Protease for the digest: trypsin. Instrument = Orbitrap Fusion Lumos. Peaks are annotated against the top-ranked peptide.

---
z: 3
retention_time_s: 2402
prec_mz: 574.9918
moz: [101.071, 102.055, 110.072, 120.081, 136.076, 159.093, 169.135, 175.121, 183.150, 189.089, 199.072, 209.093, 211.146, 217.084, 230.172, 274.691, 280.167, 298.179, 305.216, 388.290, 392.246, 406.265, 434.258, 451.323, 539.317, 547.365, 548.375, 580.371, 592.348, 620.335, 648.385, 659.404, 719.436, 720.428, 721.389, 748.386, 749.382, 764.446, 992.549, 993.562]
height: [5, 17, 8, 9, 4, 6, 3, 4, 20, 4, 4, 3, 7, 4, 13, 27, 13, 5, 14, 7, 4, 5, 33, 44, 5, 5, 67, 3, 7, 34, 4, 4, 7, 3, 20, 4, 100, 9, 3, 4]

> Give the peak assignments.
immonium E 102.055 | immonium W 159.093 | int PL-CO 183.150 | int SE-CO 189.089 | int SE-H2O 199.072 | int PL 211.146 | int SE 217.084 | y2++ 274.691 | int PLS-H2O 280.167 | int PLS 298.179 | whole tag 305.216 | a1 406.265 | b1 434.258 | y1 451.323 | y2 548.375 | a2 592.348 | b2 620.335 | y3-H2O 659.404 | a3 721.389 | b3 749.382 | y4 764.446

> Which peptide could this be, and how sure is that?
- [+304.2071]-EWEPLSEPK[+304.2071]: 99%

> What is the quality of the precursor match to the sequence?
Compared with the calculated m/z (574.9901), the error amounts to +2.9 ppm.